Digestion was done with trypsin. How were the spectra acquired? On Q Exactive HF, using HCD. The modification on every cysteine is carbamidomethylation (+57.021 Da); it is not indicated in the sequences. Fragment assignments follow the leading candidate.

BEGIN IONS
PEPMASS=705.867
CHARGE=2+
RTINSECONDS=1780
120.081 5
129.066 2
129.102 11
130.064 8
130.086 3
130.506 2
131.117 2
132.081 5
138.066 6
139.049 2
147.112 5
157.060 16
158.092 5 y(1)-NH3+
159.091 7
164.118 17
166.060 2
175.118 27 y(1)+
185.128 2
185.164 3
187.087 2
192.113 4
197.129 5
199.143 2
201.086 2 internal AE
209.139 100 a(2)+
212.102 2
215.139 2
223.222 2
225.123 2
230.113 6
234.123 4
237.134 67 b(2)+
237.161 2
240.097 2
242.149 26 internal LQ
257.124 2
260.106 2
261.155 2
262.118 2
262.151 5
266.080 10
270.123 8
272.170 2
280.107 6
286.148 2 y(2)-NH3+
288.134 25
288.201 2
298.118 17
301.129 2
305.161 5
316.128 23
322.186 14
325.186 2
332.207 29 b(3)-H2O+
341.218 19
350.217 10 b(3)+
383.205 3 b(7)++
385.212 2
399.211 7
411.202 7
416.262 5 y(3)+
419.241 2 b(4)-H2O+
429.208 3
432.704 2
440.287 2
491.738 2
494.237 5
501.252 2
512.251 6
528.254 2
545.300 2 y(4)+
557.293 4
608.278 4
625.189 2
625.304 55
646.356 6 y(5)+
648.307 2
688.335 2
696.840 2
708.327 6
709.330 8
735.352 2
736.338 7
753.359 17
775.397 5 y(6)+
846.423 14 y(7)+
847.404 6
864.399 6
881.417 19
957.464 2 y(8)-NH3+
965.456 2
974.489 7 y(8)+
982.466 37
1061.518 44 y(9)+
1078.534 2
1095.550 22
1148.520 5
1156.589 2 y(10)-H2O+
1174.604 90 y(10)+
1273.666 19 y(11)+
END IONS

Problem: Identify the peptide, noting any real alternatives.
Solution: {"HVISQAETELQR": "almost certain"}

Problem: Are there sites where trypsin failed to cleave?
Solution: Zero.

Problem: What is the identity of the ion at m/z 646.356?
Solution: m/z 646.356 is due to y(5)+, that is, the last 5 residues (TELQR), charge 1+.

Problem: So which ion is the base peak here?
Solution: The peak at m/z 209.139 comes from a(2)+, that is, the first 2 residues (HV), charge 1+, minus CO.

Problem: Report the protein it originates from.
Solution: CBY1-interacting BAR domain-containing protein 1 (Cibar1, Q8BP22), residues 142 to 153.